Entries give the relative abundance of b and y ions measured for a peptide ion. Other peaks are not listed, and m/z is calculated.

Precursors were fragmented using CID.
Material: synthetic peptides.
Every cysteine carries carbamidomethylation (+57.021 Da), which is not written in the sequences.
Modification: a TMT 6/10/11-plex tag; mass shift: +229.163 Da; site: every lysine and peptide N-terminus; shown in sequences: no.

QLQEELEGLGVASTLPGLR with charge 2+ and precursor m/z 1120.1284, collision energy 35
358.229 (rel. 120) b1
442.277 (rel. 370) y4
457.277 (rel. 60) y9++
471.313 (rel. 160) b2
485.788 (rel. 60) y10++
555.361 (rel. 100) y5
570.840 (rel. 20) y12++
599.371 (rel. 290) b3
656.409 (rel. 30) y6
728.414 (rel. 250) b4
743.441 (rel. 270) y7
814.478 (rel. 360) y8
857.457 (rel. 659) b5
913.547 (rel. 120) y9
970.541 (rel. 999) b6
1083.652 (rel. 240) y11
1099.583 (rel. 739) b7
1140.674 (rel. 899) y12
1156.605 (rel. 260) b8
1269.716 (rel. 659) y13
1326.710 (rel. 150) b10
1382.800 (rel. 290) y14
1425.779 (rel. 300) b11
1496.816 (rel. 210) b12
1511.843 (rel. 200) y15
1583.848 (rel. 90) b13
1640.885 (rel. 270) y16
1684.896 (rel. 20) b14
1768.944 (rel. 240) y17
1797.980 (rel. 30) b15
1882.028 (rel. 160) y18
1895.032 (rel. 10) b16

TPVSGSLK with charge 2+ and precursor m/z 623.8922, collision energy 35
331.218 (rel. 390) b1
376.276 (rel. 120) y1
458.787 (rel. 50) y7++
489.360 (rel. 40) y2
527.339 (rel. 80) b3
576.392 (rel. 50) y3
614.371 (rel. 100) b4
633.413 (rel. 80) y4
671.393 (rel. 20) b5
720.445 (rel. 160) y5
758.425 (rel. 40) b6
819.514 (rel. 30) y6
871.509 (rel. 60) b7
916.567 (rel. 999) y7

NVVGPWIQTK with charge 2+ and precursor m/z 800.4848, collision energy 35
344.213 (rel. 360) b1
376.276 (rel. 180) y1
443.282 (rel. 559) b2
477.323 (rel. 180) y2
529.813 (rel. 10) y7++
542.350 (rel. 619) b3
599.371 (rel. 380) b4
605.382 (rel. 290) y3
628.882 (rel. 10) y9++
696.424 (rel. 10) b5
718.466 (rel. 170) y4
882.503 (rel. 140) b6
904.545 (rel. 50) y5
995.588 (rel. 210) b7
1001.598 (rel. 460) y6
1058.620 (rel. 999) y7
1123.646 (rel. 130) b8
1157.688 (rel. 509) y8
1224.694 (rel. 80) b9
1256.756 (rel. 110) y9

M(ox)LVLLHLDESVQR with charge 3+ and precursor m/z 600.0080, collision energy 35
175.119 (rel. 20) y1
303.178 (rel. 20) y2
377.206 (rel. 20) b1
402.246 (rel. 40) y3
476.796 (rel. 509) b6++
489.278 (rel. 220) y4
490.290 (rel. 100) b2
492.249 (rel. 500) y8++
533.338 (rel. 310) b7++
548.791 (rel. 60) y9++
589.358 (rel. 120) b3
590.852 (rel. 90) b8++
618.321 (rel. 330) y5
654.867 (rel. 10) y11++
655.373 (rel. 190) b9++
698.889 (rel. 80) b10++
702.442 (rel. 400) b4
711.409 (rel. 20) y12++
733.348 (rel. 999) y6
748.423 (rel. 20) b11++
812.453 (rel. 110) b12++
815.526 (rel. 819) b5
846.432 (rel. 989) y7
952.585 (rel. 10) b6
983.490 (rel. 200) y8
1096.575 (rel. 30) y9